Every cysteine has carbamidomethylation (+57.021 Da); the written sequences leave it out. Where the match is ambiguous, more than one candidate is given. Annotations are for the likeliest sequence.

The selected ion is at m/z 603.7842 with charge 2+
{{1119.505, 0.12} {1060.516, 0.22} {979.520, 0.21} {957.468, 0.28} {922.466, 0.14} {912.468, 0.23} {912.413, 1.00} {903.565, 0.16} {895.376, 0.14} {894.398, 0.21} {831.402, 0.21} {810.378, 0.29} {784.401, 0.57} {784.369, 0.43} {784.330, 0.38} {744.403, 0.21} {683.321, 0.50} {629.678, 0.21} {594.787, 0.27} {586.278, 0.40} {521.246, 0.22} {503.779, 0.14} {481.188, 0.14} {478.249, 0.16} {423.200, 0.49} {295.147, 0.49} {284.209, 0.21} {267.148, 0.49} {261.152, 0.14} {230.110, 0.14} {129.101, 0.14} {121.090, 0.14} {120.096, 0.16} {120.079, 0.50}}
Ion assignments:
- Imm-F, 120.079
- y1-H2O, 129.101
- y2, 261.152
- a2, 267.148
- b2, 295.147
- b3, 423.200
- y9-H2O^2, 521.246
- prec-H2O^2, 594.787
- y6, 683.321
- y7, 784.369
- y8-H2O, 894.398
- y8, 912.413
Peptide call: FFQTGAFM[+15.9949]NK
How sure: highly likely
Error: -0.1 ppm
Explained intensity: 50%
Bond coverage: 4 of 9
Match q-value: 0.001
Source protein: Phospholipase (T265_05014, A0A074ZXN8)
Species: Opisthorchis viverrini
Observed mass: 1205.554 Da
Order not shown by the fragments: G5-M8, N9-K10

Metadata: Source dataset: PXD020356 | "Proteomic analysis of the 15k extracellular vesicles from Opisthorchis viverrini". The analysed material came from Opisthorchis viverrini. Sample conditions: material: extracellular vesicles pelleting at 15,000 g (microvesicles); extract: EV cargo (luminal) proteins. For digestion, trypsin was used. The instrument was TripleTOF 6600.